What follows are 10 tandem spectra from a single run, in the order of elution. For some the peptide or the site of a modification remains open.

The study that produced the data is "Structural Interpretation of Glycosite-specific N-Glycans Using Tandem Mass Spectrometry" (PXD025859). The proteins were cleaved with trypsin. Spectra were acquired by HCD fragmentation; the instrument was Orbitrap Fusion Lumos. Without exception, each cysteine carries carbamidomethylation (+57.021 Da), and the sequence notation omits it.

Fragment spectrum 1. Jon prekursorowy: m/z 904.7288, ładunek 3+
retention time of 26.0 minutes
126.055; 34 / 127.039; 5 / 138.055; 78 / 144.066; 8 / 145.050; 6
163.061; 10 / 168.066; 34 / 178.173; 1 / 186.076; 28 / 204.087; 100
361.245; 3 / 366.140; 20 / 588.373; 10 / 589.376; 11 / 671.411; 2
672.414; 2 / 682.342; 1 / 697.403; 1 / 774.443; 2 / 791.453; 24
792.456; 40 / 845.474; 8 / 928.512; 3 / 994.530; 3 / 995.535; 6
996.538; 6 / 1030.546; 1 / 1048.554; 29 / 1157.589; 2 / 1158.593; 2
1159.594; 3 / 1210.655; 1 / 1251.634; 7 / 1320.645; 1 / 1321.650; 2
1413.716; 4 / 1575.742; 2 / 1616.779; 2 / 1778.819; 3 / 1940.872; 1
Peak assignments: no assignments
Best hit: unidentified

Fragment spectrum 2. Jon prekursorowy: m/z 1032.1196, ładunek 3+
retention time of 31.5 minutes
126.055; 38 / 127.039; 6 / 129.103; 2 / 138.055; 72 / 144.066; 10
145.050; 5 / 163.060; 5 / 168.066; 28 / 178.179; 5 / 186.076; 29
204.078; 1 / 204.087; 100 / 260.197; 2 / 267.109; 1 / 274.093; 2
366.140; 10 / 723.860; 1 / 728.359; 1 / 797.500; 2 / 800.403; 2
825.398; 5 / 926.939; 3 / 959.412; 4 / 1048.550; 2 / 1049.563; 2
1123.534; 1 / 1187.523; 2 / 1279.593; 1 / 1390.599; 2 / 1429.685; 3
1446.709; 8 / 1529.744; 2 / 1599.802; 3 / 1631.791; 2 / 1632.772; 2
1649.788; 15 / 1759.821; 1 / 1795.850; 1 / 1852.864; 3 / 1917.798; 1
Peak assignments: no assignments
Best hit: unassigned

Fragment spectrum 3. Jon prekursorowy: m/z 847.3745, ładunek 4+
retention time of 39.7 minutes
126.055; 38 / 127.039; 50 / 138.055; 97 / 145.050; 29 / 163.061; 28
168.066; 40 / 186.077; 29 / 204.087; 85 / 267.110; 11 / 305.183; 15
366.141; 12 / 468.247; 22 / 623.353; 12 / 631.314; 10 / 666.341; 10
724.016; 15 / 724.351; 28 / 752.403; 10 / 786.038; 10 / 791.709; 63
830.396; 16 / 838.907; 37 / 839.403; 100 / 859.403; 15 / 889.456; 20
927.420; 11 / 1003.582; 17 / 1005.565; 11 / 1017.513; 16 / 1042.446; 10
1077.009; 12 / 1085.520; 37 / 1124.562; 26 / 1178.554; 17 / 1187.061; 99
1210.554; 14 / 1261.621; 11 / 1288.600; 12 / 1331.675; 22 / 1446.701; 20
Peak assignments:
623.35	y5
752.40	y6
889.46	y7
1017.51	y8
1331.68	y11
666.34	y11^2+
1446.70	y12
267.11	b2
138.06	HexNAc fragment oxonium
168.07	HexNAc-2H2O oxonium
186.08	HexNAc-H2O oxonium
204.09	HexNAc oxonium
366.14	HexHexNAc oxonium
724.02	Y0^3+
791.71	Y1^3+
859.40	Y2^3+
1085.52	Y0^2+
1187.06	Y1^2+
1288.60	Y2^2+
724.35	Y0^3+ 13C
Best hit: HENNTKDNSIQHEFSLTR plus an N-glycan near 1216 Da; its composition is open
Probability: 0.90

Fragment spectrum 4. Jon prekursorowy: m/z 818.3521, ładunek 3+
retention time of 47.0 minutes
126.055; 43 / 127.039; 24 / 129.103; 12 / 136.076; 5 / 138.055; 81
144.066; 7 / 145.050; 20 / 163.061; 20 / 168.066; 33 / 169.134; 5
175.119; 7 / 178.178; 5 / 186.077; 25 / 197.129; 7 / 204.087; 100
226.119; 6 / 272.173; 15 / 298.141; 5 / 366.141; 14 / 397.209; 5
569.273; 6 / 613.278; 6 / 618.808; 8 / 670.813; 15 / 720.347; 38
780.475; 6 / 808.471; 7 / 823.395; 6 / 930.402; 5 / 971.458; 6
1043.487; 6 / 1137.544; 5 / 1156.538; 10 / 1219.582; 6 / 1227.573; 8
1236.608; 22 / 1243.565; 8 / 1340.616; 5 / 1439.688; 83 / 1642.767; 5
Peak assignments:
175.12	y1
613.28	y5
1137.54	y10
569.27	y10^2+
197.13	b2
397.21	b4
298.14	y5-18^2+
169.13	a2
138.06	HexNAc fragment oxonium
144.07	HexNAc fragment oxonium
168.07	HexNAc-2H2O oxonium
186.08	HexNAc-H2O oxonium
204.09	HexNAc oxonium
366.14	HexHexNAc oxonium
618.81	Y0^2+
720.35	Y1^2+
1236.61	Y0
1439.69	Y1
1642.77	Y2
136.08	imm Y
Best hit: VPAELN[+1216.4229]GSMYR
Probability: 0.90

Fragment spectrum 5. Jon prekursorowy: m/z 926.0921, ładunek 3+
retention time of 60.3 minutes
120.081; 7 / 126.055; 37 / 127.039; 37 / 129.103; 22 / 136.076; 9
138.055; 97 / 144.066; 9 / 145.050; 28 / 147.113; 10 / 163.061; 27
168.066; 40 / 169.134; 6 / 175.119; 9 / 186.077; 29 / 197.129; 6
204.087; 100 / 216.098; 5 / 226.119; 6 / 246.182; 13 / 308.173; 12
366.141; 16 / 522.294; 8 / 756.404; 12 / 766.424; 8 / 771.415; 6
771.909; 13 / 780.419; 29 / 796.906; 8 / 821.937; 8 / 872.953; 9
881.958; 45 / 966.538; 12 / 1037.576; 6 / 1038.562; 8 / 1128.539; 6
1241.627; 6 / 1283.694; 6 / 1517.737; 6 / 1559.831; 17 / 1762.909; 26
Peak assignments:
147.11	y1
246.18	y2
522.29	y4
766.42	y6
966.54	y8
1037.58	y9
308.17	b3
129.10	y1-18
138.06	HexNAc fragment oxonium
144.07	HexNAc fragment oxonium
168.07	HexNAc-2H2O oxonium
186.08	HexNAc-H2O oxonium
204.09	HexNAc oxonium
366.14	HexHexNAc oxonium
780.42	Y0^2+
881.96	Y1^2+
1559.83	Y0
1762.91	Y1
216.10	internal-TN
120.08	imm F
Best hit: LGHTN[+1216.4229]ASIMLFEVK
Probability: 0.90

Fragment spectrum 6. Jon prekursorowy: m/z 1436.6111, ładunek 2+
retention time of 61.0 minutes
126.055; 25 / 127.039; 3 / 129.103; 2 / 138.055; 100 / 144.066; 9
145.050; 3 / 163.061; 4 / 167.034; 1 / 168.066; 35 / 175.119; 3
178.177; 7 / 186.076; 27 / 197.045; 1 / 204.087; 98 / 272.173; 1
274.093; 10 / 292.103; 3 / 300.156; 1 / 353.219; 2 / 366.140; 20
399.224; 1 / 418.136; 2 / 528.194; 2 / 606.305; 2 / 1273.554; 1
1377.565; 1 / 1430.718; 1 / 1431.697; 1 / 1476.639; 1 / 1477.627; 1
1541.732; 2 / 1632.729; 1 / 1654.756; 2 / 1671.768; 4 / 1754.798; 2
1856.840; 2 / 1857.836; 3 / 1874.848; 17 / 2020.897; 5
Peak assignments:
175.12	y1
606.31	y5
1273.55	y10
300.16	b3
399.22	b4
138.06	HexNAc fragment oxonium
144.07	HexNAc fragment oxonium
168.07	HexNAc-2H2O oxonium
186.08	HexNAc-H2O oxonium
204.09	HexNAc oxonium
366.14	HexHexNAc oxonium
528.19	Hex2HexNAc oxonium
1671.77	Y0
1874.85	Y1
2020.90	Y1+Fuc
Best hit: ELGVVMYNCSCLAR carrying about 1200 Da of N-glycan of unsettled composition
Probability: 0.90

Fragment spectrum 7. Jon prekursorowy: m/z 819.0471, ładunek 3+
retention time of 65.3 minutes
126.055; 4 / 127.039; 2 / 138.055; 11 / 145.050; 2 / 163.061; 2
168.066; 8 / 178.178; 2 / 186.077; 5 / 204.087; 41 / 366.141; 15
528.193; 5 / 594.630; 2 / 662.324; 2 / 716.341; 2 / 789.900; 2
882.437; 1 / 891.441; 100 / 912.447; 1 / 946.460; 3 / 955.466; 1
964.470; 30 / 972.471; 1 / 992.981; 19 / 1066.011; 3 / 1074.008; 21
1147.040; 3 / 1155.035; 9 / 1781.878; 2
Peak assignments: no assignments
Best hit: unassigned

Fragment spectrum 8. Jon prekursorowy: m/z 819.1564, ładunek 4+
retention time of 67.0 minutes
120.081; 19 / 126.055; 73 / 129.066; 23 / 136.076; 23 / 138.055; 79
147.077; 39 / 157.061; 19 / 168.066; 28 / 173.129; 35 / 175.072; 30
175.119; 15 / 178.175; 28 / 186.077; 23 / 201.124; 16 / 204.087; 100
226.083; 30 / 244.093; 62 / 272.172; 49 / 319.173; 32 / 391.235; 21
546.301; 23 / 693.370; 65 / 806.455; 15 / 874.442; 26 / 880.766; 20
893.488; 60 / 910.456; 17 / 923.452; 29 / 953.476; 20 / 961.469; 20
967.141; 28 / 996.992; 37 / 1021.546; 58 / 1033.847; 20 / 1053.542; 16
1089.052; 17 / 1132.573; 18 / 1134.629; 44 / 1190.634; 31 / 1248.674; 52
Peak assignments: no assignments
Best hit: no confident match

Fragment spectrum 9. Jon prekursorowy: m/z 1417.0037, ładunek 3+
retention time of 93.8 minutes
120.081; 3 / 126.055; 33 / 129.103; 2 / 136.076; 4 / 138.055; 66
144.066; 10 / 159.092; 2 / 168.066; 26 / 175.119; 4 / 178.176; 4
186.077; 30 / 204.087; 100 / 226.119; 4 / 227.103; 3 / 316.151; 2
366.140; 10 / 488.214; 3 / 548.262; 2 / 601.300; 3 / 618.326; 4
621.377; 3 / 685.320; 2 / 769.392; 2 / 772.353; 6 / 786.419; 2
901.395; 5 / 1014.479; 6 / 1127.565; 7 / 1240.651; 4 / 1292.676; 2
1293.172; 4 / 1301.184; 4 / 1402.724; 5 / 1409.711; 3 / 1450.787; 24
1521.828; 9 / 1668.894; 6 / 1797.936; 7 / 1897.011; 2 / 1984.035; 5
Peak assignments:
175.12	y1
548.26	y5
685.32	y6
772.35	y7
901.40	y8
1014.48	y9
1127.57	y10
1240.65	y11
1450.79	y13
1521.83	y14
1668.89	y15
1797.94	y16
1897.01	y17
1984.04	y18
618.33	b6
226.12	b3-18
488.21	b5-17
601.30	b6-17
786.42	b8-18
138.06	HexNAc fragment oxonium
144.07	HexNAc fragment oxonium
168.07	HexNAc-2H2O oxonium
186.08	HexNAc-H2O oxonium
204.09	HexNAc oxonium
366.14	HexHexNAc oxonium
1301.18	Y0^2+
1402.72	Y1^2+
316.15	internal-SVE
120.08	imm F
Best hit: ATAFNLSVEFAPIILLESHCAAAR, glycosylated (about 1648 Da of glycan, composition uncertain)
Probability: 0.90

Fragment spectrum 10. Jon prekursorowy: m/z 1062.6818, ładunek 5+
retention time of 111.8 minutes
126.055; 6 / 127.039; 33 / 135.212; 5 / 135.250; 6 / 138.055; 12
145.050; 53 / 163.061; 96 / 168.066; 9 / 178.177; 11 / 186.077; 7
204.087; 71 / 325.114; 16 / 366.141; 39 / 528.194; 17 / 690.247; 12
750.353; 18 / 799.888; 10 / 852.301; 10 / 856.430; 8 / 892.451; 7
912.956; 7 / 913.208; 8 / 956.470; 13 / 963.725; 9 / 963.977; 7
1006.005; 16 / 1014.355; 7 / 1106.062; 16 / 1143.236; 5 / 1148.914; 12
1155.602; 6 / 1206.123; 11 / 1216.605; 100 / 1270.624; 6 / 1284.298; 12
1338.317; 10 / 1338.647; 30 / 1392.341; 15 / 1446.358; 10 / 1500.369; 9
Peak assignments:
750.35	y13^2+
799.89	y14^2+
856.43	y15^2+
956.47	y17^2+
1006.01	y18^2+
1106.06	y20^2+
1155.60	y21^2+
1206.12	y22^2+
1216.61	b11-18
138.06	HexNAc fragment oxonium
168.07	HexNAc-2H2O oxonium
186.08	HexNAc-H2O oxonium
204.09	HexNAc oxonium
366.14	HexHexNAc oxonium
528.19	Hex2HexNAc oxonium
1148.91	Y0^3+
1284.30	Y2^3+
1338.32	Y3^3+
1392.34	Y4^3+
1446.36	Y5^3+
1338.65	Y3^3+ 13C
Best hit: RGDDLYTN[+1864.6342]VTVSLVEALVGFEMDITHLDGHK
Probability: 0.90